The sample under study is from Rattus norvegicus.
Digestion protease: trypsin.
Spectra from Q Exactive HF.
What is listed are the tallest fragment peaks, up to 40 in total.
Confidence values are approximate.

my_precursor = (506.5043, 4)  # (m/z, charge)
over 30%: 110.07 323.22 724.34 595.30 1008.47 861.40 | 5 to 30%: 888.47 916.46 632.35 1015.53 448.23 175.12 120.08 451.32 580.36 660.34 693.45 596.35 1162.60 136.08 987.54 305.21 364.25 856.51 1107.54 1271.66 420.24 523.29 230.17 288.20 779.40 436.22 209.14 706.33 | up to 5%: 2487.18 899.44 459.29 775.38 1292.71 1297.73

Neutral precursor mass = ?
2021.988 Da, which is the difference m/z − 1.00728 multiplied by 4.

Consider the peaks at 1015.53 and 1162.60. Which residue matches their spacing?
Measured gap 147.07 versus residue mass 147.07: a match to phenylalanine (F).

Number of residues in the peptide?
Residue count: 13.

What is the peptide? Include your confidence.
1. (+304.21)-LSC(+57.02)NHVFHEFC(+57.02)IR: 99%

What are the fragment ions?
imm(H) 110.07
imm(F) 120.08
y1 175.12
y2 288.20
intact tag 305.21
y3 448.23
y4 595.30
y5-H2O 706.33
y5 724.34
b4 779.40
y6 861.40
a5 888.47
b5-NH3 899.44
b5 916.46
a6 987.54
y7 1008.47
b6 1015.53
y8 1107.54
b7 1162.60

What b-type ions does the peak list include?
b4, b5, b6 and b7.

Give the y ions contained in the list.
y1, y2, y3, y4, y5, y6, y7 and y8.